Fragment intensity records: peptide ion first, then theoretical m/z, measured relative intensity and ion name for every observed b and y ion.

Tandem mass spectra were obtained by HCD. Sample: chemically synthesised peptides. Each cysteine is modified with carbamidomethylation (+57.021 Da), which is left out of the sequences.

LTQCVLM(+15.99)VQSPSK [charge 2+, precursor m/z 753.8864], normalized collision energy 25
[147.113,0.055] "y1"
[215.139,0.154] "b2"
[234.145,0.055] "y2"
[331.198,0.593] "y3"
[343.198,0.110] "b3"
[418.230,0.758] "y4"
[453.242,0.033] "y8(2+)"
[502.776,0.011] "y9(2+)"
[503.228,0.198] "b4"
[546.288,0.396] "y5"
[582.791,0.066] "y10(2+)"
[602.297,0.220] "b5"
[645.357,0.406] "y6"
[646.820,0.626] "y11(2+)"
[697.344,0.253] "y12(2+)"
[715.381,0.088] "b6"
[792.392,0.561] "y7"
[862.416,0.099] "b7"
[905.476,1.000] "y8"
[961.485,0.132] "b8"
[1004.544,0.417] "y9"
[1089.543,0.110] "b9"
[1164.575,0.681] "y10"
[1176.575,0.088] "b10"
[1292.634,0.154] "y11"
[1393.681,0.022] "y12"

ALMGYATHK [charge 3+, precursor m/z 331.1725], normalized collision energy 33
[147.113,0.432] "y1"
[185.128,0.270] "b2"
[284.172,1.000] "y2"
[338.674,0.041] "y6(2+)"
[385.219,0.527] "y3"
[456.257,0.554] "y4"
[619.320,0.162] "y5"
[676.341,0.892] "y6"
[807.382,0.068] "y7"

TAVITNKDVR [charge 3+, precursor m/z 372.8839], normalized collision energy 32
[173.092,0.240] "b2"
[175.119,0.330] "y1"
[259.158,0.010] "y4(2+)"
[272.160,0.020] "b3"
[274.187,1.000] "y2"
[316.180,0.060] "y5(2+)"
[366.704,0.140] "y6(2+)"
[389.214,0.160] "y3"
[423.246,0.100] "y7(2+)"
[472.780,0.030] "y8(2+)"
[508.298,0.010] "y9(2+)"
[517.309,0.100] "y4"
[631.352,0.210] "y5"
[732.400,0.630] "y6"
[845.484,0.160] "y7"

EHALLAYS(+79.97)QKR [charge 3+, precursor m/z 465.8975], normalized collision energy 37
[175.119,1.000] "y1"
[267.109,0.850] "b2"
[303.214,0.190] "y2"
[338.146,0.840] "b3"
[431.272,0.160] "y3"
[451.230,0.430] "b4"
[564.314,0.220] "b5"

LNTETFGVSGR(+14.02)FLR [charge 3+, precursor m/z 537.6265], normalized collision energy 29
[175.119,0.020] "y1"
[228.134,0.140] "b2"
[329.182,0.020] "b3"
[375.224,0.010] "y6(2+)"
[453.269,0.120] "y8(2+)"
[526.804,0.180] "y9(2+)"
[577.327,0.480] "y10(2+)"
[641.849,0.260] "y11(2+)"
[692.373,1.000] "y12(2+)"
[749.394,0.370] "y13(2+)"

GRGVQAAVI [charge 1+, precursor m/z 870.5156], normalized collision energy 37
[214.130,1.000] "b2"
[370.220,0.759] "b4"
[498.278,0.552] "b5"
[569.315,0.586] "b6"
[640.353,0.655] "b7"
[739.421,0.448] "b8"

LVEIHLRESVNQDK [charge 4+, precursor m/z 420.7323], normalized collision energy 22
[147.113,0.030] "y1"
[213.160,0.050] "b2"
[409.214,0.030] "y10(3+)"
[446.909,0.070] "y11(3+)"
[488.246,0.020] "y8(2+)"
[489.923,0.330] "y12(3+)"
[504.241,0.040] "y4"
[522.946,1.000] "y13(3+)"
[539.306,0.020] "b9(2+)"
[544.788,0.070] "y9(2+)"
[613.318,0.120] "y10(2+)"
[645.862,0.020] "b11(2+)"
[669.860,0.150] "y11(2+)"
[734.381,0.050] "y12(2+)"

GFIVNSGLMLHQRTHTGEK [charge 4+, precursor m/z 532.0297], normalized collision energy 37
[147.113,0.640] "y1"
[205.097,0.590] "b2"
[318.181,0.220] "b3"
[333.177,0.410] "y3"
[434.225,0.510] "y4"
[478.749,0.130] "y8(2+)"
[532.275,1.000] "y14(3+)"
[547.279,0.600] "y9(2+)"
[571.283,0.200] "y5"
[585.310,0.140] "b11(2+)"
[603.821,0.490] "y10(2+)"
[669.341,0.600] "y11(2+)"
[672.331,0.140] "y6"
[725.883,0.320] "y12(2+)"
[754.394,0.600] "y13(2+)"
[797.910,0.770] "y14(2+)"
[828.432,0.220] "y7"
[854.931,0.610] "y15(2+)"
[904.465,0.160] "y16(2+)"
[956.491,0.210] "y8"
[1093.550,0.250] "y9"

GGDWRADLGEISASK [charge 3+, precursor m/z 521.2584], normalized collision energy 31
[115.050,0.230] "b2"
[147.113,0.130] "y1"
[196.611,0.010] "y4(2+)"
[230.077,0.130] "b3"
[234.145,0.330] "y2"
[253.153,0.080] "y5(2+)"
[286.632,0.020] "b5(2+)"
[305.182,0.230] "y3"
[346.185,0.020] "y7(2+)"
[379.664,0.090] "b7(2+)"
[392.214,0.930] "y4"
[402.727,0.040] "y8(2+)"
[436.206,0.050] "b8(2+)"
[464.717,0.040] "b9(2+)"
[505.298,0.760] "y5"
[572.258,0.120] "b5"
[573.809,0.200] "y11(2+)"
[634.341,0.320] "y6"
[643.295,0.060] "b6"
[666.849,0.700] "y12(2+)"
[691.362,1.000] "y7"
[724.362,0.530] "y13(2+)"
[752.873,0.050] "y14(2+)"
[758.322,0.790] "b7"
[804.446,0.140] "y8"
[871.406,0.210] "b8"
[919.473,0.040] "y9"
[928.427,0.200] "b9"
[990.510,0.020] "y10"
[1057.470,0.300] "b10"

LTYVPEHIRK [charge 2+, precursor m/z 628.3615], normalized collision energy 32
[147.113,0.050] "y1"
[215.139,0.100] "b2"
[303.214,0.020] "y2"
[378.202,0.120] "b3"
[390.230,0.240] "y6(2+)"
[416.298,0.010] "y3"
[439.764,0.060] "y7(2+)"
[477.258,0.020] "b8(2+)"
[521.296,0.040] "y8(2+)"
[553.357,0.070] "y4"
[571.819,0.050] "y9(2+)"
[682.399,0.030] "y5"
[779.452,1.000] "y6"
[878.521,0.110] "y7"
[1041.584,0.140] "y8"
[1142.632,0.030] "y9"